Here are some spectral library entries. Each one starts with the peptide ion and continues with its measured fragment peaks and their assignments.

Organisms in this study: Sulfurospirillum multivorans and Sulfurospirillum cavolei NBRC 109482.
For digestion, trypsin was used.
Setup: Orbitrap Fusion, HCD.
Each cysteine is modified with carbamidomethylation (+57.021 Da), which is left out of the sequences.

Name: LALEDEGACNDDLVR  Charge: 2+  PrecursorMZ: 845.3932
113.273/2, 140.392/2, 157.134/27 = a2+, 173.452/4, 175.119/25 = y1+
185.129/68 = b2+, 187.072/2 = internal-EG, 215.139/13 = internal-LE-CO, 227.066/3 = internal-ED-H2O, 243.134/23 = internal-LE
245.077/10 = internal-ED, 253.191/10, 269.150/3, 274.188/10 = y2+, 298.213/23 = b3+
302.098/5 = internal-DEG, 314.171/12 = internal-ALE, 340.151/2 = internal-LED-H2O, 356.109/3 = internal-EDE-H2O, 358.161/24 = internal-LED
373.136/3 = internal-DEGA, 374.120/4 = internal-EDE, 387.272/19 = y3+, 399.261/5 = a4+, 411.188/4
413.131/4, 427.256/8 = b4+, 429.198/10 = internal-ALED, 459.209/2, 469.194/3
484.168/3, 487.204/5 = internal-LEDE, 502.299/19 = y4+, 524.272/4 = b5-H2O+, 540.231/3
542.283/8 = b5+, 558.241/6, 597.253/3, 615.263/3, 617.327/10 = y5+
632.268/2 = y11++, 653.316/2 = b6-H2O+, 671.325/2 = b6+, 686.301/3, 696.790/2 = y12++
731.370/23 = y6+, 735.321/2, 744.327/3 = y13-H2O++, 753.332/5 = y13++, 874.374/5 = y7-NH3+
891.401/54 = y7+, 962.438/30 = y8+, 1002.434/3 = y9-NH3+, 1019.459/100 = y9+, 1130.491/9 = y10-H2O+
1148.502/39 = y10+, 1245.519/3 = y11-H2O+, 1246.508/4 = y11-NH3+, 1263.529/64 = y11+, 1305.529/2
1374.562/8 = y12-H2O+, 1392.572/34 = y12+, 1505.656/9 = y13+, 1576.693/2 = y14+
ID confidence: 0.99

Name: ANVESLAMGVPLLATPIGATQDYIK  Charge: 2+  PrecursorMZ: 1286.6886
110.071/7, 120.081/12, 129.102/21 = y1-H2O+, 130.086/8 = y1-NH3+, 136.076/14 = imm(Y)
147.113/13 = y1+, 172.071/9, 173.449/21, 173.454/69, 175.119/7
186.087/8 = b2+, 186.123/7, 215.139/9, 218.150/6, 228.134/7
229.118/7 = internal-VE, 258.144/7, 272.124/8, 285.134/7, 285.155/6 = b3+
312.154/7, 326.171/7, 340.187/6, 342.177/7, 343.161/7 = internal-NVE
346.995/9, 371.192/7, 467.261/9, 514.232/6, 577.299/39
597.289/7 = b6-NH3+, 608.343/7, 614.315/9 = b6+, 640.329/7, 650.317/9
667.343/7 = b7-H2O+, 668.327/19 = b7-NH3+, 683.335/6, 684.339/7, 685.350/11 = b7+
767.394/13 = y6+, 816.393/11 = b8+, 855.405/6 = b9-H2O+, 856.388/12 = b9-NH3+, 873.413/21 = b9+
895.454/10 = y8+, 972.482/15 = b10+, 1105.589/39 = y10+, 1138.134/6, 1172.571/6
1180.567/10, 1181.073/19, 1206.638/19 = y11+, 1208.688/10, 1277.672/14 = y12+
1365.707/7, 1390.764/7 = y13+, 1450.743/7, 1531.772/6, 1544.782/7
1600.895/100 = y15+, 1756.988/13 = y17+, 1825.453/7, 1883.769/6
ID confidence: 0.99

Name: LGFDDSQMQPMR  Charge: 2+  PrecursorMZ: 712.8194
110.071/22, 120.081/71 = imm(F), 129.102/59, 130.086/13, 136.076/34
143.118/23 = a2+, 147.113/28, 157.134/10, 159.076/10, 167.082/16
171.113/23 = b2+, 173.092/10, 173.128/13, 173.451/15, 175.119/26 = y1+
177.102/9 = internal-GF-CO, 185.092/17, 185.165/13, 187.144/13, 200.139/14
201.123/10, 205.097/9 = internal-GF, 212.103/11, 215.139/11, 218.150/10
226.119/9 = internal-QP, 228.134/13, 230.114/11, 232.112/8 = internal-QM-CO, 233.096/17
243.080/18, 260.106/20 = internal-QM, 260.197/12, 261.090/12, 263.103/11 = internal-FD
283.140/22, 301.151/15, 320.124/9 = internal-GFD, 357.123/47, 375.133/15
378.129/7 = internal-FDD, 403.212/100 = y3+, 433.208/10 = b4+, 468.245/10, 486.293/15
531.271/29 = y4+, 583.255/38, 651.323/11, 662.313/37 = y5+, 790.370/23 = y6+
877.403/53 = y7+, 888.955/8, 896.438/15, 905.394/13, 992.430/41 = y8+
1009.524/7, 1075.501/13, 1107.458/54 = y9+, 1110.569/9, 1176.547/7
1233.569/27, 1254.527/10 = y10+, 1311.547/27 = y11+, 1347.656/7
ID confidence: 0.99

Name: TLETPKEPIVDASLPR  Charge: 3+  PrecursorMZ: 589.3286
129.102/7, 143.118/3, 159.077/4 = internal-AS, 175.119/4 = y1+, 183.149/4 = internal-PI-CO
187.072/2 = internal-DA, 187.108/3 = internal-VD-CO, 187.144/100 = a2+, 211.144/2 = internal-PI, 213.087/3 = internal-ET-H2O
215.103/8 = internal-VD, 215.139/38 = b2+, 226.155/19 = internal-PK, 231.098/3 = internal-ET, 255.145/13 = y2-NH3+
272.172/12 = y2+, 286.140/3 = internal-VDA, 327.203/3 = internal-TPK, 337.187/3 = internal-PKE-H2O, 344.182/8 = b3+
355.198/14 = internal-PKE, 385.256/7 = y3+, 439.735/4 = b8-H2O++, 445.230/5 = b4+, 448.740/10 = b8++
452.251/5 = internal-PKEP, 456.246/5 = internal-ETPK, 472.288/35 = y4+, 484.283/2 = y9++, 491.285/2
537.340/3, 543.326/53 = y5+, 549.268/3, 553.299/4, 565.335/12 = internal-PKEPI
567.278/7, 585.289/6, 612.852/3 = y11++, 640.343/3 = y6-H2O+, 658.353/89 = y6+
661.379/15 = y12++, 664.332/3, 664.404/5 = internal-PKEPIV, 666.383/3, 682.342/13
711.903/5 = y13++, 739.412/3 = y7-H2O+, 757.422/51 = y7+, 758.915/5, 764.363/3
767.419/8 = y14-H2O++, 776.424/6 = y14++, 779.431/5, 781.409/6 = b7-H2O+, 795.426/3
799.421/24 = b7+, 870.506/4 = y8+, 880.478/3, 896.474/12 = b8+, 967.558/39 = y9+
981.564/3 = a9+, 991.554/3 = b9-H2O+, 1009.560/26 = b9+, 1096.602/10 = y10+
ID confidence: 0.99

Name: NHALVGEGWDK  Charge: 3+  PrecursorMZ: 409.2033
129.102/32 = y1-H2O+, 130.050/2, 130.065/5, 130.086/12 = y1-NH3+, 132.081/4
136.076/3, 141.066/7, 147.113/23 = y1+, 159.077/10 = internal-GE-CO, 159.092/20 = imm(W)
170.045/4, 186.124/4, 187.072/12 = internal-GE, 187.087/4, 204.621/3
209.092/2, 209.103/2 = internal-HA, 216.100/2 = y3-NH3++, 216.113/8 = internal-GW-CO, 224.114/2 = a2+
226.119/5, 235.083/8 = b2-NH3+, 242.077/2, 244.093/2 = internal-GEG, 244.108/10 = internal-GW
244.129/5 = y2-H2O+, 252.109/48 = b2+, 260.197/3, 262.140/38 = y2+, 267.149/2
285.087/2, 285.135/3, 288.109/3, 294.181/4, 302.114/2 = internal-WD
305.136/8 = b3-H2O+, 306.120/14 = b3-NH3+, 323.146/100 = b3+, 327.145/2, 328.638/2
350.182/8, 355.140/3, 359.135/5 = internal-GWD, 378.179/2, 384.167/4
402.178/6, 419.204/6 = b4-NH3+, 436.231/66 = b4+, 441.250/3, 448.219/8 = y3+
475.216/2, 505.241/41 = y4+, 507.305/2 = a5+, 509.181/2, 527.190/3
535.299/5 = b5+, 545.199/2, 578.310/2, 592.321/6 = b6+, 616.274/7 = y5-H2O+
634.284/6 = y5+, 655.285/5, 673.296/3 = y6-H2O+, 691.306/32 = y6+
ID confidence: 0.99